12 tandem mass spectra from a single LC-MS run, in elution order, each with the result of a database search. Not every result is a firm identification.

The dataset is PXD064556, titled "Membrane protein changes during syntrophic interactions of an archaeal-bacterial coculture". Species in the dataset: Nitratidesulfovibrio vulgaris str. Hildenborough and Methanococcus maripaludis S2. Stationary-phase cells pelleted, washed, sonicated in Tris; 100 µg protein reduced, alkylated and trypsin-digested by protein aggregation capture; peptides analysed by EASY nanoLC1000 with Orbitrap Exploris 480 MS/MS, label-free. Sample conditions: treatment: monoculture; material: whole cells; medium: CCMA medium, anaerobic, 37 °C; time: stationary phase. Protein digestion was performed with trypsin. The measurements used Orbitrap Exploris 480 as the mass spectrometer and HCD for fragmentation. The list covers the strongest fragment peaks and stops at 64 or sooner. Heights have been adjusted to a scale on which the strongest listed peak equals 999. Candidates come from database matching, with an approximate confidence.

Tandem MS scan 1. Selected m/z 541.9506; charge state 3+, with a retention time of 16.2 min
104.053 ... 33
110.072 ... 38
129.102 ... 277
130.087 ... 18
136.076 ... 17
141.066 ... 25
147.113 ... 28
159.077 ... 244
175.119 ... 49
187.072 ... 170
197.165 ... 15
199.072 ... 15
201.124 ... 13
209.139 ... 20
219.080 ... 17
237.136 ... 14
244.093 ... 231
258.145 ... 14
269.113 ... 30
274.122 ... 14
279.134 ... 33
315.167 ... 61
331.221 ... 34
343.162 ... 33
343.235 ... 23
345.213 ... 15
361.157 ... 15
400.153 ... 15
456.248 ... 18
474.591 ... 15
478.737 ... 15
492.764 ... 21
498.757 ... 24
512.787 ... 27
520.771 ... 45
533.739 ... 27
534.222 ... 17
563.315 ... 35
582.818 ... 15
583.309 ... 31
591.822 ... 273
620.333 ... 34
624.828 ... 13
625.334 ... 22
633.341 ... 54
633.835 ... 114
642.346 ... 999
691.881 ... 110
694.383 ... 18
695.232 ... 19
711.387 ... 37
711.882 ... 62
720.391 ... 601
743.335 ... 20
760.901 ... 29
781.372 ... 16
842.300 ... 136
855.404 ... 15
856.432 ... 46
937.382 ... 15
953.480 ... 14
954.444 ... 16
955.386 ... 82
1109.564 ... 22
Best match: none found

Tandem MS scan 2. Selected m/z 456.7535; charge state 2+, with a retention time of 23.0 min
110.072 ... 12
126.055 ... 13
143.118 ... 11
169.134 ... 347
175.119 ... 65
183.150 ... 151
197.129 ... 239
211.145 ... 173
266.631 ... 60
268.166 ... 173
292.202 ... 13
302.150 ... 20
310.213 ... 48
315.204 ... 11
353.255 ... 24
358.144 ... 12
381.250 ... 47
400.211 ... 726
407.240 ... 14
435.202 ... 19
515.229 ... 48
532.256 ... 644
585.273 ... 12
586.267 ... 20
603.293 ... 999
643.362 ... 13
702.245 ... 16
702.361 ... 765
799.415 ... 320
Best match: unidentified

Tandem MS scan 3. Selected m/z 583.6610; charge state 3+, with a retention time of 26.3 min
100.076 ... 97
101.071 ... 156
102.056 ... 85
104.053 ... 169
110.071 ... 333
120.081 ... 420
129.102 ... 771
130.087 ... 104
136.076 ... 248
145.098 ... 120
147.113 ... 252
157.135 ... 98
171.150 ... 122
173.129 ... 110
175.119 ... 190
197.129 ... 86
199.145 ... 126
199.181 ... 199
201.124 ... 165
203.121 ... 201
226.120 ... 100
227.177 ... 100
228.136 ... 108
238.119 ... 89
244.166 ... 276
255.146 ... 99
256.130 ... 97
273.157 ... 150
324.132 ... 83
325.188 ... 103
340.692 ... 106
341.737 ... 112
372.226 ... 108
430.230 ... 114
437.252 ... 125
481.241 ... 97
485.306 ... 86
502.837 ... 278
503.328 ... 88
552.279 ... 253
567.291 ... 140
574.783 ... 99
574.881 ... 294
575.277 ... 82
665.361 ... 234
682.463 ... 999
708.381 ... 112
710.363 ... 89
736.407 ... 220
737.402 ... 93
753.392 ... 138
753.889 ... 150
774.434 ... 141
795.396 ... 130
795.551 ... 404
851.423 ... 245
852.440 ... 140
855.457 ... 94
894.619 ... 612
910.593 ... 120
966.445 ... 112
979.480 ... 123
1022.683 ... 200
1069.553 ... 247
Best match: IIKNTTVQDAIDVYR - 98%
Marked peaks:
101.071	immonium Q
136.076	immonium Y
175.119	y1
199.181	a2
227.177	b2
437.252	y3
481.241	y8-H2O++
552.279	y4
665.361	y5
736.407	y6
753.392	y13-NH3++
753.889	y13-NH3++ isotope
851.423	y7
979.480	y8

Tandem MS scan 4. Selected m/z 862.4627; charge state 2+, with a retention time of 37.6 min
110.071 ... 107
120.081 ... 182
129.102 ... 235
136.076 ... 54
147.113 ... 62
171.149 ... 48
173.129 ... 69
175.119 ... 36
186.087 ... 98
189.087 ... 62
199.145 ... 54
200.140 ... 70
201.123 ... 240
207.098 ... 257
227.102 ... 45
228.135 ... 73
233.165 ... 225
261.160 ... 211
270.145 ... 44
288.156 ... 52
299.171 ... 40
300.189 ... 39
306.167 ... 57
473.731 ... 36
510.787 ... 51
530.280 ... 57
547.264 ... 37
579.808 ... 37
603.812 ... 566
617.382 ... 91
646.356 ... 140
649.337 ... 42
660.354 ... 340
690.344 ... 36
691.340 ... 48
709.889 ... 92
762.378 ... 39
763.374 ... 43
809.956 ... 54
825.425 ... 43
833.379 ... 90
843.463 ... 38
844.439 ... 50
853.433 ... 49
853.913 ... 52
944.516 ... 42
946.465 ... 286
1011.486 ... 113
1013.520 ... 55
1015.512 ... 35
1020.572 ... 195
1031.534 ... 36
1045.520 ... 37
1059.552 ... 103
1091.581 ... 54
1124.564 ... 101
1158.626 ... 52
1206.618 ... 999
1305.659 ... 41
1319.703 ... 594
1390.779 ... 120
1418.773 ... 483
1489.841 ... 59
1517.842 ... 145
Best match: no peptide assigned

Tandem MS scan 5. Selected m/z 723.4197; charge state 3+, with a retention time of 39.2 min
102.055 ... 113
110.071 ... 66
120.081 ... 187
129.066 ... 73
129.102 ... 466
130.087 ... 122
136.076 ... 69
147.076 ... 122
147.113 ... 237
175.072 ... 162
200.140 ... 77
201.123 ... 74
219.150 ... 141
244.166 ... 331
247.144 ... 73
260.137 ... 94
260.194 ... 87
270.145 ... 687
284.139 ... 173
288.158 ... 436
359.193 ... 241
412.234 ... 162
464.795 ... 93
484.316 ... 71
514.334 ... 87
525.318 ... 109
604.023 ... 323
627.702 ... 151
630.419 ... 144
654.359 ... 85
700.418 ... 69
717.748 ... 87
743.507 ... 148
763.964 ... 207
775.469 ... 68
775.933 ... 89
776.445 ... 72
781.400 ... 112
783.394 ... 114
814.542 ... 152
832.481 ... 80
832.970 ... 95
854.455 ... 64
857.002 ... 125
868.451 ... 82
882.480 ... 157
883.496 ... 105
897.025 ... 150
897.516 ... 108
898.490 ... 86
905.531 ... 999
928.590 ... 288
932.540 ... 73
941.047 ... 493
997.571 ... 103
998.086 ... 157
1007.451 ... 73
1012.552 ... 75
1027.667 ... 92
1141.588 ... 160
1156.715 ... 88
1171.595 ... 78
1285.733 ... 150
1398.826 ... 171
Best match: not identified

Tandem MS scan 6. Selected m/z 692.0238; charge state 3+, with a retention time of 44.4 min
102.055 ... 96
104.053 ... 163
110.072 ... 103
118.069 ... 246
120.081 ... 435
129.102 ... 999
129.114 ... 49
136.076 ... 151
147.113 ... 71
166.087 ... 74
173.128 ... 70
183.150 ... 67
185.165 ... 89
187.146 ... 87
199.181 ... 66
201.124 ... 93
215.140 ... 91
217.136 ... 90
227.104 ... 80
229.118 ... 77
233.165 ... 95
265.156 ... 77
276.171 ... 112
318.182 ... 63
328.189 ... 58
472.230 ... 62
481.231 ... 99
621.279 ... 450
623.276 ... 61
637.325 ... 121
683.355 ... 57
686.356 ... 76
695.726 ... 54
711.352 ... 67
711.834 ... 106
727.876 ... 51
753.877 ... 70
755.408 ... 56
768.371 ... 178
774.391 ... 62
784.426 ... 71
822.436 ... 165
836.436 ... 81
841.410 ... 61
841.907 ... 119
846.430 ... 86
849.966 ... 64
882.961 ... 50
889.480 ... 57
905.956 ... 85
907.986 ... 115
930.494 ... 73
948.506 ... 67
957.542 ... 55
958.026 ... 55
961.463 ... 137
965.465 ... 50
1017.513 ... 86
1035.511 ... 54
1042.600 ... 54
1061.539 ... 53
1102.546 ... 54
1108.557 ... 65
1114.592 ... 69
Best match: unassigned

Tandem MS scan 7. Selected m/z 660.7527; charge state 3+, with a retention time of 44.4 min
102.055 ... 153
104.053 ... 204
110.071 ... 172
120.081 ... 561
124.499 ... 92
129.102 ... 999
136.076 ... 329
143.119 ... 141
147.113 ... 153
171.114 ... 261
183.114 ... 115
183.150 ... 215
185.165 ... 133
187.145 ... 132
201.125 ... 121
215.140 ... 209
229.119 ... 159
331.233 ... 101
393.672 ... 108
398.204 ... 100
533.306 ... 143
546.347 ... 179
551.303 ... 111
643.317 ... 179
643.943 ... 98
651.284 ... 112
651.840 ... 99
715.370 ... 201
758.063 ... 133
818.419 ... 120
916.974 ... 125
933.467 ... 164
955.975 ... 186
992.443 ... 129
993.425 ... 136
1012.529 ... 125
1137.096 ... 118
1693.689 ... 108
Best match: no peptide assigned

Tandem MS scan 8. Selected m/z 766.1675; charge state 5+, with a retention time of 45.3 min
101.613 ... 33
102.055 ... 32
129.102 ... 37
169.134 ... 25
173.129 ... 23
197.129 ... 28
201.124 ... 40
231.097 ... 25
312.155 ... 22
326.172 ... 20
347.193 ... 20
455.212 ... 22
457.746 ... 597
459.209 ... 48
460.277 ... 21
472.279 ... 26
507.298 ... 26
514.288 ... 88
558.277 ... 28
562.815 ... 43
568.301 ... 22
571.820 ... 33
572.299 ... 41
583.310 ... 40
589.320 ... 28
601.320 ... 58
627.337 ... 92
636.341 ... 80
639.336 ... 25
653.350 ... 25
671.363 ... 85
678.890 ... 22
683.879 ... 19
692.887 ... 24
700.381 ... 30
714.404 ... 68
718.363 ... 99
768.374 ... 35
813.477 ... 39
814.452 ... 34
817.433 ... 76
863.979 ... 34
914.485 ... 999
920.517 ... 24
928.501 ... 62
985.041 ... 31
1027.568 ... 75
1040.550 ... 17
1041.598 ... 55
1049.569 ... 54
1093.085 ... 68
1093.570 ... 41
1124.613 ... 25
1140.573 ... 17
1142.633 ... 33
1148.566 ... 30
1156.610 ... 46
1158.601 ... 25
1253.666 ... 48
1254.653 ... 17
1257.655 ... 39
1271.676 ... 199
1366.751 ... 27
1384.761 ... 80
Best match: unknown
A peptide near this m/z would explain some peaks: LSEELVKELTELPVEELAEK, charge 3, m/z 766.75; its peaks: b2 201.124, y3 347.193, b4 459.209, y4 460.277, y5 589.320, b6 671.363, y6 718.363, y7 817.433, y8 914.485, b8 928.501, y9 1027.568, b10 1142.633, y10 1156.610, y11 1257.655, b11 1271.676, b12 1384.761

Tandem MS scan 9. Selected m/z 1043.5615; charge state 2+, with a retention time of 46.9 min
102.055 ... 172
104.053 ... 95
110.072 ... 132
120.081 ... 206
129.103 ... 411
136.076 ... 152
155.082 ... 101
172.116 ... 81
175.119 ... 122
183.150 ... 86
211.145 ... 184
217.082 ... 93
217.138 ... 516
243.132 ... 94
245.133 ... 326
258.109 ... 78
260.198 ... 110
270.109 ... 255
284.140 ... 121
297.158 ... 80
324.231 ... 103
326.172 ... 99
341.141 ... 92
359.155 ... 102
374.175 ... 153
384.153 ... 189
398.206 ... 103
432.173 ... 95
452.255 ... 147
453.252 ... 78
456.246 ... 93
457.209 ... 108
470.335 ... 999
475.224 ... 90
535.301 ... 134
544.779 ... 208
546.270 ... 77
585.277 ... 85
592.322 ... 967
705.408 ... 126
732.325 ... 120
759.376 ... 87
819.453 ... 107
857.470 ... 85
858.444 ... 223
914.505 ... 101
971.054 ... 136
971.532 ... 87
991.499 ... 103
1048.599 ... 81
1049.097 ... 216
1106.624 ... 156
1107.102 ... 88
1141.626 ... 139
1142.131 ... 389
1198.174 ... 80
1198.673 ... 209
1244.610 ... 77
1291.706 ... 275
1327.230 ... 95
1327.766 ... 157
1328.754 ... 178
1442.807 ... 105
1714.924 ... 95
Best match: no peptide assigned
A peptide near this m/z would explain some peaks: MLETAGEIADGVLINASNPKDFEAAVPLIK, charge 3, m/z 1042.89; its peaks: b2 245.133, y2 260.198, b3 374.175, y4 470.335, b4 475.224, b7 732.325, y12 1327.766

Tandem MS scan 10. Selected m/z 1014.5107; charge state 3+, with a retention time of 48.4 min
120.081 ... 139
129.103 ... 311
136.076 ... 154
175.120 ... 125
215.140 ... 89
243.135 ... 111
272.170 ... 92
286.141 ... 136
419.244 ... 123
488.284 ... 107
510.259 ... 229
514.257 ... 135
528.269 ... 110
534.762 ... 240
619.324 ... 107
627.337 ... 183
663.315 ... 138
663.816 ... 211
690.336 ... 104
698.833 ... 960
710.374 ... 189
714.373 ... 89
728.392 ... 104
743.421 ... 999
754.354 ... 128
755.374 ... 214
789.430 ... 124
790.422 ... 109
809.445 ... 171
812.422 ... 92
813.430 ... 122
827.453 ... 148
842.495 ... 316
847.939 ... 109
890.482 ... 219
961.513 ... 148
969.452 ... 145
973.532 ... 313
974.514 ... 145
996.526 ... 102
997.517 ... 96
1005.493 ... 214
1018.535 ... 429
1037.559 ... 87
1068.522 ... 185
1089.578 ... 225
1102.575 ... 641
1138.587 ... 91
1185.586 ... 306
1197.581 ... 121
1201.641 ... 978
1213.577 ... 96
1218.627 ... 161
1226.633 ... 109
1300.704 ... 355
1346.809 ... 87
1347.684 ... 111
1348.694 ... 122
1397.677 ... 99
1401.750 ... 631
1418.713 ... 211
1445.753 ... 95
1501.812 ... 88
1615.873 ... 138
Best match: unknown

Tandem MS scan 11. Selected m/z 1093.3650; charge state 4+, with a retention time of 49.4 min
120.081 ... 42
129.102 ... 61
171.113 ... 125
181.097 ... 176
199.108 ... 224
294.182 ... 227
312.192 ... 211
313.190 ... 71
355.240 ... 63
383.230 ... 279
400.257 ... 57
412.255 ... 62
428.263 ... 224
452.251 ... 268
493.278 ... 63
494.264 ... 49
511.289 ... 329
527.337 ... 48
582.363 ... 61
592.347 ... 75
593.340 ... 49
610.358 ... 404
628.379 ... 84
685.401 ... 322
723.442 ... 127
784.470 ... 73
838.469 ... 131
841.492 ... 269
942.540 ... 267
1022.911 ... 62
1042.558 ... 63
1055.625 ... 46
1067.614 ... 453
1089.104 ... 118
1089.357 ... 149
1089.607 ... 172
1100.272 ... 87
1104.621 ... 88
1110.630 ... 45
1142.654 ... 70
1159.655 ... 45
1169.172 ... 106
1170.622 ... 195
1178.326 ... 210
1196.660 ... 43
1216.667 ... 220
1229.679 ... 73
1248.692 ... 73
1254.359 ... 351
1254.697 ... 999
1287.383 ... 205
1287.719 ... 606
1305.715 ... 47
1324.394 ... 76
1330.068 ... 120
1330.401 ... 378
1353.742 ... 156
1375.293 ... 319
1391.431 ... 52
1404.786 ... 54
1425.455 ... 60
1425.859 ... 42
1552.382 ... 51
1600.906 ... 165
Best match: no reliable match

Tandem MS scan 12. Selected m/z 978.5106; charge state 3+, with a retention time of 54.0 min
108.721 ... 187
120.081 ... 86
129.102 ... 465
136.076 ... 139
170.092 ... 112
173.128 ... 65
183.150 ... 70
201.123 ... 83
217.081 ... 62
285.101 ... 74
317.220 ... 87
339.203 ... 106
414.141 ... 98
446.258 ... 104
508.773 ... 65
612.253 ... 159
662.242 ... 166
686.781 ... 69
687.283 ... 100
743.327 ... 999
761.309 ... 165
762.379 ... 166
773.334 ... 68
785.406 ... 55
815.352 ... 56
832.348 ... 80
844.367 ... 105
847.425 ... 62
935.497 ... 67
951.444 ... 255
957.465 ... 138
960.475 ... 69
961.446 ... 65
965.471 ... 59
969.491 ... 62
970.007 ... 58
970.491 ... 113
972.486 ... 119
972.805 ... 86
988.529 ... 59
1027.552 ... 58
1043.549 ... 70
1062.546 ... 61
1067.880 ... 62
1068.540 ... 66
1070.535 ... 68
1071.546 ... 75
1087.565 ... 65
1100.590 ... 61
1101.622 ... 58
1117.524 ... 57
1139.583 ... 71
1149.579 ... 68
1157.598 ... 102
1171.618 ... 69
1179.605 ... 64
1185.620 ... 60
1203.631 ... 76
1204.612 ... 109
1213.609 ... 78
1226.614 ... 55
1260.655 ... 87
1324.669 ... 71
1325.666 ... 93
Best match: unassigned